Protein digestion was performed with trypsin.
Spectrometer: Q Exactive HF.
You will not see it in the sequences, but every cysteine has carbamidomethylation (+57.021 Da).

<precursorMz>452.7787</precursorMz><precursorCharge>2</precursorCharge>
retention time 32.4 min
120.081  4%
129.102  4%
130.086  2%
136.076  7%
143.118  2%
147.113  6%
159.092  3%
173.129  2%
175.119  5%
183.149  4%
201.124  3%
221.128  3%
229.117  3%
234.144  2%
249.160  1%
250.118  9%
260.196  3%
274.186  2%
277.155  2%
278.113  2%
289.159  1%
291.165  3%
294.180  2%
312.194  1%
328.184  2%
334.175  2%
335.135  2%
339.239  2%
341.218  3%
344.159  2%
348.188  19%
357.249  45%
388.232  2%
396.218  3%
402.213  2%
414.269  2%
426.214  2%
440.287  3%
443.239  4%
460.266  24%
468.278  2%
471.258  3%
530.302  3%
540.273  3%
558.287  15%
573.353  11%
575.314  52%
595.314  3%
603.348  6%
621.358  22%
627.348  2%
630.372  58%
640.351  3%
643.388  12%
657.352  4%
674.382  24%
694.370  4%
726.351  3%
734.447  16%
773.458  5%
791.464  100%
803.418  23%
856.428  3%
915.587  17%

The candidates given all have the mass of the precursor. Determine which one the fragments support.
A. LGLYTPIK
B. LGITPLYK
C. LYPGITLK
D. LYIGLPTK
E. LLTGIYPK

Best fit: A

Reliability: 99%
Annotated peaks: 147.11 is y1 +K, 260.20 is y2 +I, 357.25 is y3 +P, 621.36 is y5 +YT, 734.45 is y6 +L, 791.46 is y7 +G, 129.10 is y1-H2O, 130.09 is y1-NH3, 339.24 is y3-H2O, 440.29 is y4-H2O, 603.35 is y5-H2O, 773.46 is y7-H2O, 530.30 is b5-H2O, 627.35 is b6-H2O, 143.12 is a2, 294.18 is internal TPI-H2O, 312.19 is internal TPI, 334.18 is internal GLY, 136.08 is imm(Y)